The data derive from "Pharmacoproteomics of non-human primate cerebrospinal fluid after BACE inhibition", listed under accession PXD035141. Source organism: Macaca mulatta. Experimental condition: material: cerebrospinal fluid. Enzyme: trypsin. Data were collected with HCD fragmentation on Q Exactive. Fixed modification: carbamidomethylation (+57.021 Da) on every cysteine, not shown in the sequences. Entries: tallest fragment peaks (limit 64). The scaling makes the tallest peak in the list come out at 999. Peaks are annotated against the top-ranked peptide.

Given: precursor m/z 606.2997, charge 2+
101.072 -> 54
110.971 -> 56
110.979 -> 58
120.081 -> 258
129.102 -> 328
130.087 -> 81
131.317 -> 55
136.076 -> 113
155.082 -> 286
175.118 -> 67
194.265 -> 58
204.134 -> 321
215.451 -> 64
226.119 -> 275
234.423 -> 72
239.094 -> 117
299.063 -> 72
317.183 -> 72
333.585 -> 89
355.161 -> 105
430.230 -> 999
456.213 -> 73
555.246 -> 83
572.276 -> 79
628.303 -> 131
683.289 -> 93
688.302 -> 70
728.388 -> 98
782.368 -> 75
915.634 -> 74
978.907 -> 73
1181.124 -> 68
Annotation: 204.134: y2 +GK, 430.230: y4 +PE, 728.388: y7 +AQV, 155.082: b2 +PG, 226.119: b3 +A, 355.161: b4 +E, 555.246: b6 +EA, 782.368: b8 +QV, 129.102: y1-H2O, 130.087: y1-NH3, 101.072: imm Q
Match: PGAEEAQVPEGK
Estimated confidence: high, 99%
Mods: none
Formula: C51H82N14O20
Precursor mass error: +1.5 ppm
Measured neutral mass: 1210.585 Da
Order not fixed by the main ion series: P1-G2, Q7-V8, P9-E10, G11-K12